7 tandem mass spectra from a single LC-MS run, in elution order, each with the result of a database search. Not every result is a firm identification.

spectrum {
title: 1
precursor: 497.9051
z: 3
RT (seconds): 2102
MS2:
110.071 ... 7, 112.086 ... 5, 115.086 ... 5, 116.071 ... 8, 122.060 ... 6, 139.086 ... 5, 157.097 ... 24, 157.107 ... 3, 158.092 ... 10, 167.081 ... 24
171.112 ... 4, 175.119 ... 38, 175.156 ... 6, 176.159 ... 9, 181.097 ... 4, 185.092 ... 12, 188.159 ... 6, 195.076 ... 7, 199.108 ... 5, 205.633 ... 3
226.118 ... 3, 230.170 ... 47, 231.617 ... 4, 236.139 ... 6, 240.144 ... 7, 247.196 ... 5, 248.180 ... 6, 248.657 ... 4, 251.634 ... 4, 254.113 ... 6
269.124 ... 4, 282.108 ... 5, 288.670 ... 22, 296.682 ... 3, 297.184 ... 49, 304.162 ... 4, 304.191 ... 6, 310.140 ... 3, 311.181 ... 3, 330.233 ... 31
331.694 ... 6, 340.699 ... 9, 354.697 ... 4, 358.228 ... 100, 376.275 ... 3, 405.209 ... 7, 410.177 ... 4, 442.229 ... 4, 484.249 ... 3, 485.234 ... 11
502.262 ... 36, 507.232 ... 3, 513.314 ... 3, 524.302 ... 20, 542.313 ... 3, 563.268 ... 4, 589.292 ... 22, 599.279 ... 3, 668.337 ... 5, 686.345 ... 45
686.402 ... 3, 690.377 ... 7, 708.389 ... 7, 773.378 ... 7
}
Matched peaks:
175.119 y1+
304.162 y2+
405.209 y3+
502.262 y4+
251.634 y4++
589.292 y5+
686.345 y6+
773.378 y7+
358.228 b1+
157.107 y1-H2O+
158.092 y1-NH3+
484.249 y4-H2O+
485.234 y4-NH3+
668.337 y6-H2O+
524.302 b3-H3PO4+
708.389 b5-H3PO4+
330.233 a1+
157.097 int(PS-CO)
167.081 int(PS-H2O)
171.112 int(PT-CO)
181.097 int(PT-H2O)
185.092 int(PS)
199.108 int(PT)
112.086 immonium R-NH3
230.170 tag ion
First choice: [TMT6plex]-QPS[Phospho]PSPSPTER
Confidence: medium
Other candidates: [TMT6plex]-QPSPS[Phospho]PSPTER, very low
Observed mass: 1490.693 Da

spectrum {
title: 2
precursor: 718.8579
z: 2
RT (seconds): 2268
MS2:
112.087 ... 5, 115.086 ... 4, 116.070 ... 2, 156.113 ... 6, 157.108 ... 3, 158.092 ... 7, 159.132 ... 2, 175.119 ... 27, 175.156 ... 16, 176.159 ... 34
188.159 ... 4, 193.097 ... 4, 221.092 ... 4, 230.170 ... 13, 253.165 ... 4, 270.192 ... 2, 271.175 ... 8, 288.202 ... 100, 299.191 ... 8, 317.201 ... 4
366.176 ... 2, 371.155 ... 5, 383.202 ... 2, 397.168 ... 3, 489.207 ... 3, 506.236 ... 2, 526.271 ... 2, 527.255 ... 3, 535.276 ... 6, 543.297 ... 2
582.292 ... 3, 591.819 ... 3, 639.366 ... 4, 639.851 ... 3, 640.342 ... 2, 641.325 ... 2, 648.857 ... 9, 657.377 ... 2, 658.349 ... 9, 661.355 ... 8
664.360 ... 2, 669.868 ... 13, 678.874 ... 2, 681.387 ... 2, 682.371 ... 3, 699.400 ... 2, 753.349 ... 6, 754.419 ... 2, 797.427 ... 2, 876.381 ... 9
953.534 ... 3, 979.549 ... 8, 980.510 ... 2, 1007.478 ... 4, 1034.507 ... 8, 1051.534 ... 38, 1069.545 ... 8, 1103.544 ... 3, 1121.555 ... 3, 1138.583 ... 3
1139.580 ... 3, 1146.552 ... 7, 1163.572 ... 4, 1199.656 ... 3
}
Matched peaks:
175.119 y1+
288.202 y2+
658.349 y6+
397.168 b1+
157.108 y1-H2O+
158.092 y1-NH3+
270.192 y2-H2O+
271.175 y2-NH3+
640.342 y6-H2O+
641.325 y6-NH3+
797.427 y7-NH3+
681.387 b4-H3PO4+
1051.534 b8-H3PO4+
526.271 b8-H3PO4++
669.868 precursor-H3PO4++
371.155 int(PTGD)
383.202 int(PER)
112.087 immonium R-NH3
230.170 tag ion
First choice: [TMT6plex]-S[Phospho]PERPTGDLR
Confidence: medium
Other candidates: [TMT6plex]-SPERPT[Phospho]GDLR, very low
Observed mass: 1435.701 Da

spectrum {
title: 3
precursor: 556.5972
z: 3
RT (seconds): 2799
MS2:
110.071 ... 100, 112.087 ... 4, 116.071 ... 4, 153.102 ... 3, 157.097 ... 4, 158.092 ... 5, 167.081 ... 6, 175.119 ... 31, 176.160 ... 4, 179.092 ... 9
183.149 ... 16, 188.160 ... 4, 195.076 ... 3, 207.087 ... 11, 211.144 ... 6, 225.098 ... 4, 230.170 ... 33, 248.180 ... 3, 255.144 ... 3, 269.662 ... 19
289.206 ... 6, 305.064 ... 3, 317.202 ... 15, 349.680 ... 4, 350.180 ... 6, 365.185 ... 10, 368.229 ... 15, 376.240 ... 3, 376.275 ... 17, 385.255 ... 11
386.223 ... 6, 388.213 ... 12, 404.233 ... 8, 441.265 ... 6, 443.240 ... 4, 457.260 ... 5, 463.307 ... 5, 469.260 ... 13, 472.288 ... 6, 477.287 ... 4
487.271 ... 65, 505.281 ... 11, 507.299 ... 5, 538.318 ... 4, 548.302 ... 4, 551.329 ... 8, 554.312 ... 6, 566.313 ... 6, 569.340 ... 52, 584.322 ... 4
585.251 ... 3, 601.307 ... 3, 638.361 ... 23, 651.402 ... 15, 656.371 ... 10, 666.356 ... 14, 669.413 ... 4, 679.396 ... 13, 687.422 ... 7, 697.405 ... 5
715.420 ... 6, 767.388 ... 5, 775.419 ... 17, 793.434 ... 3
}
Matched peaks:
175.119 y1+
385.255 y3+
472.288 y4+
569.340 y5+
317.202 b1+
404.233 b2+
585.251 b3+
158.092 y1-NH3+
368.229 y3-NH3+
551.329 y5-H2O+
638.361 y6-H3PO4+
775.419 y7-H3PO4+
388.213 y7-H3PO4++
386.223 b2-H2O+
487.271 b3-H3PO4+
584.322 b4-H3PO4+
697.405 b5-H3PO4+
289.206 a1+
376.240 a2+
183.149 int(PL-CO)
211.144 int(PL)
305.064 int(HS[Phospho])
110.071 immonium H
112.087 immonium R-NH3
230.170 tag ion
First choice: [TMT6plex]-SST[Phospho]PLHS[Phospho]PSPIR
Confidence: fairly high
Elemental formula: C63[13C]4H113N18[15N]O26P2 | Bonds covered: 7 of 11 | Observed mass: 1666.770 Da

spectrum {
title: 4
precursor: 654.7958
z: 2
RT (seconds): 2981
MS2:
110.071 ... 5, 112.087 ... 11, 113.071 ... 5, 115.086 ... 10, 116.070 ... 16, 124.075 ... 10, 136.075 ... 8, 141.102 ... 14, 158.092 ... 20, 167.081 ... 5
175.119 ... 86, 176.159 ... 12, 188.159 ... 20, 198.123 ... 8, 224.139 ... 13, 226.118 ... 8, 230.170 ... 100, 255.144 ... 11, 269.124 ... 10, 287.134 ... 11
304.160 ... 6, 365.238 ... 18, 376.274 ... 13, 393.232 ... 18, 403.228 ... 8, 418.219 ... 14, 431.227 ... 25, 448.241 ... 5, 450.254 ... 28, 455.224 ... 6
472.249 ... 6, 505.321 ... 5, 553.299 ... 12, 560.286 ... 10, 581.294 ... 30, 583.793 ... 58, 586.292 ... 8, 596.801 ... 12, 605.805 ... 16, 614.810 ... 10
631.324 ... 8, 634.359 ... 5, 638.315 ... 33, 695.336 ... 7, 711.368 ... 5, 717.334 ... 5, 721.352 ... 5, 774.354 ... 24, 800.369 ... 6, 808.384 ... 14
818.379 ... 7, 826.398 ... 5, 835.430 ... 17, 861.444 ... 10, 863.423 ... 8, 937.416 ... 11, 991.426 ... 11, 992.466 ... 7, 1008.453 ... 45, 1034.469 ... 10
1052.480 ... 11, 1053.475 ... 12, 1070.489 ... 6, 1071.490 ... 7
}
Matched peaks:
175.119 y1+
304.160 y2+
403.228 y3+
393.232 b1+
450.254 b2+
581.294 b3+
638.315 b4+
158.092 y1-NH3+
287.134 y2-NH3+
472.249 y4-H3PO4+
818.379 y8-H3PO4+
721.352 b5-H2O+
808.384 b6-H3PO4+
365.238 a1+
553.299 a3+
605.805 precursor-H3PO4++
112.087 immonium R-NH3
136.075 immonium Y
230.170 tag ion
First choice: [TMT6plex]-YGMGTS[Phospho]VER
Confidence: fairly high
Other candidates: [TMT6plex]-YGMGT[Phospho]SVER, very low
Elemental formula: C49[13C]4H87N13[15N]O20PS | Bonds covered: 7 of 8 | Observed mass: 1307.577 Da

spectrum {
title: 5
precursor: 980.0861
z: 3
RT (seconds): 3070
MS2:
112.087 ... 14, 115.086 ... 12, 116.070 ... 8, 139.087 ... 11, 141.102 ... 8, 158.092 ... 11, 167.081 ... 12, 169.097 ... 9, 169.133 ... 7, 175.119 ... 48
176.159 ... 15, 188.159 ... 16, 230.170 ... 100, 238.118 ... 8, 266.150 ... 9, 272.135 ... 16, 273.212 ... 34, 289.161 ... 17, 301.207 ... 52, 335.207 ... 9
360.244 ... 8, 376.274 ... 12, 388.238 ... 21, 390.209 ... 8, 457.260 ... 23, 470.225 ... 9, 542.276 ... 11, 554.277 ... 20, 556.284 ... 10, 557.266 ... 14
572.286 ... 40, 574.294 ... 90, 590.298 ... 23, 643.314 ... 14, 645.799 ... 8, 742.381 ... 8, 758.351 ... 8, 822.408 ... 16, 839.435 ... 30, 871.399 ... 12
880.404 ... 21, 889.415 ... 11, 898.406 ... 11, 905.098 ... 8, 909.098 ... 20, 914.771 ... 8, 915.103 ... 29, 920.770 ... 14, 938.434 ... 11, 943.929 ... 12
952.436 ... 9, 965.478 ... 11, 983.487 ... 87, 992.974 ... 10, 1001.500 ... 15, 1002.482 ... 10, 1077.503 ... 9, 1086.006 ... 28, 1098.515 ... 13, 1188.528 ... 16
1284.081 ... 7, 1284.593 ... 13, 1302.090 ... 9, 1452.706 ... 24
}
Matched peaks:
175.119 y1+
289.161 y2+
390.209 y3+
574.294 y5+
301.207 b1+
388.238 b2+
158.092 y1-NH3+
272.135 y2-NH3+
556.284 y5-H2O+
557.266 y5-NH3+
643.314 y6-H3PO4+
742.381 y7-H3PO4+
839.435 y8-H3PO4+
983.487 y10-H3PO4+
1098.515 y11-H3PO4+
1452.706 y15-H3PO4+
992.974 y20-H3PO4++
1086.006 y22-H3PO4++
457.260 b3-H3PO4+
572.286 b4-H3PO4+
758.351 b6-H3PO4+
645.799 b11-H3PO4++
880.404 b16-H3PO4++
952.436 b18-H3PO4++
273.212 a1+
360.244 a2+
141.102 int(PA-CO)
169.097 int(PA)
470.225 int(PASVD)
112.087 immonium R-NH3
230.170 tag ion
First choice: [TMT6plex]-ASS[Phospho]DGEGTMSRPASVDGSPVS[Phospho]PSTNR
Confidence: fairly high
Other candidates: [TMT6plex]-ASSDGEGT[Phospho]MSRPASVDGSPVS[Phospho]PSTNR, very low
Elemental formula: C108[13C]4H187N34[15N]O51P2S | Bonds covered: 6 of 25 | Observed mass: 2937.236 Da

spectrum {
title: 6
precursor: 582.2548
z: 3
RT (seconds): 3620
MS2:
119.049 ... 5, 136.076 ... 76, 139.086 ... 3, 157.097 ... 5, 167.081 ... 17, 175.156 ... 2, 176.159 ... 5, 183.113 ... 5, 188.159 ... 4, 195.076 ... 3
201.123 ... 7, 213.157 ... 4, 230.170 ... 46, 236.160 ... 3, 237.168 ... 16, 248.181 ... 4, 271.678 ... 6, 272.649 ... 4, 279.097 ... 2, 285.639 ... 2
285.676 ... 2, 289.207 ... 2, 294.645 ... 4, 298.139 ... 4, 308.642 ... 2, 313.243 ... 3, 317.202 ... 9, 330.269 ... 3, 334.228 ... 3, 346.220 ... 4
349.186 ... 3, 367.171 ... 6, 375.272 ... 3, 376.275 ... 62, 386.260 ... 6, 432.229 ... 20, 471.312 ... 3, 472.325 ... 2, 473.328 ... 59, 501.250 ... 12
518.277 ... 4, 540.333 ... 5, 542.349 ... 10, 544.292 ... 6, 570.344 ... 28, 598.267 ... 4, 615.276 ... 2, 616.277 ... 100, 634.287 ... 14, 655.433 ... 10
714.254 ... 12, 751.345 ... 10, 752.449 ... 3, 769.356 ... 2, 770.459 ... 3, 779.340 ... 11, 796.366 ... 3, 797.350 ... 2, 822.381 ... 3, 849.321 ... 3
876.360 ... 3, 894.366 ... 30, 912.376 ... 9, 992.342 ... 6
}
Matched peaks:
376.275 y1+
473.328 y2+
237.168 y2++
317.202 b1+
432.229 b2+
714.254 b4+
992.342 b6+
542.349 y3-H3PO4+
271.678 y3-H3PO4++
655.433 y4-H3PO4+
770.459 y5-H3PO4+
501.250 b3-H3PO4+
616.277 b4-H3PO4+
779.340 b5-H3PO4+
894.366 b6-H3PO4+
289.207 a1+
279.097 int(DY)
136.076 immonium Y
230.170 tag ion
First choice: [TMT6plex]-SDS[Phospho]DYDLS[Phospho]PK[TMT6plex]
Confidence: high
Elemental formula: C63[13C]8H113N13[15N]2O31P2 | Bonds covered: 6 of 9 | Observed mass: 1743.743 Da

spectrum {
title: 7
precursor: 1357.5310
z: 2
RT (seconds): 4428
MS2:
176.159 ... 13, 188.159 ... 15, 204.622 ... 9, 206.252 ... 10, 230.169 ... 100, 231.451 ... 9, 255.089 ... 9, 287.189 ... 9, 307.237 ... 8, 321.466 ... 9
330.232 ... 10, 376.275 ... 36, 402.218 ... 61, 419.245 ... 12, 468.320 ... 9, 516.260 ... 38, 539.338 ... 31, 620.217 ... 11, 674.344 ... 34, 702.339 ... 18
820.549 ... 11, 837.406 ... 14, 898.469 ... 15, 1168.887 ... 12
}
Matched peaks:
376.275 y1+
539.338 y2+
898.469 y5+
287.189 b1+
402.218 b2+
516.260 b3+
702.339 b4+
674.344 a4+
230.169 tag ion
First choice: [TMT6plex]-GDNWYS[Phospho]EDEDT[Phospho]DTEEYK[TMT6plex]
Confidence: low
Other candidates: [TMT6plex]-GDNWY[Phospho]S[Phospho]EDEDTDTEEYK[TMT6plex], very low; [TMT6plex]-GDNWY[Phospho]SEDEDT[Phospho]DTEEYK[TMT6plex], very low
Observed mass: 2713.047 Da

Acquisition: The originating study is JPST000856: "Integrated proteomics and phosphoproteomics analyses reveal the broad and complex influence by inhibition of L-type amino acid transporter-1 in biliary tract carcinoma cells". The sample was sourced from Homo sapiens. Sample conditions: strain: KKU-100; material: biliary tract cancer cells; extract: IMAC phosphopeptide enrichment. Digestion was done with trypsin. Source instrument: Q Exactive.